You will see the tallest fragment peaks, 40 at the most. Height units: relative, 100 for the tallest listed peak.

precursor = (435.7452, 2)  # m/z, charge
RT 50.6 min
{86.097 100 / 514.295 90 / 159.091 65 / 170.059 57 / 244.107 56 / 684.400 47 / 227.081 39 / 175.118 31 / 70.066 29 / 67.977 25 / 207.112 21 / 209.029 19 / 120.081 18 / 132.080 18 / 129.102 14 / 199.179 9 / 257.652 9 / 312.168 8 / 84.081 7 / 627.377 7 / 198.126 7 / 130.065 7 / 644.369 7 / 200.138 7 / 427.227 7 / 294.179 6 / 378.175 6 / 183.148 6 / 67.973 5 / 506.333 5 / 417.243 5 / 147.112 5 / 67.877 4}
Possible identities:
* WGLPLER	0.99
Formula: C41H63N11O10; Error: -0.1 ppm; Share of listed intensity explained: 60%; Bond coverage: 5 of 6; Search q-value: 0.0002; Protein match: Maintenance of telomere capping protein 5 (MTC5, Q03897); Species: Saccharomyces cerevisiae
Matched peaks:
86.097 → imm. L/I
514.295 → y4
159.091 → imm. W
244.107 → b2
684.400 → y6
175.118 → y1
70.066 → imm. P
257.652 → y4²⁺
627.377 → y5
427.227 → precursor-NH3²⁺
417.243 → y3

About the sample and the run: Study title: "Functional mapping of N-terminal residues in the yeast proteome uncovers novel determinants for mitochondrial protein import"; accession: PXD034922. Material from Saccharomyces cerevisiae was analysed. The sample: strain: BY4741; material: cells; genotype: NAT3-protein A tagged; treatment: bait Nat3p (NatB); extract: IgG affinity purification of translating ribosomes (sel-TRAP). The peptides come from proteins digested with trypsin. Tandem mass spectra were obtained on Q Exactive by means of HCD fragmentation.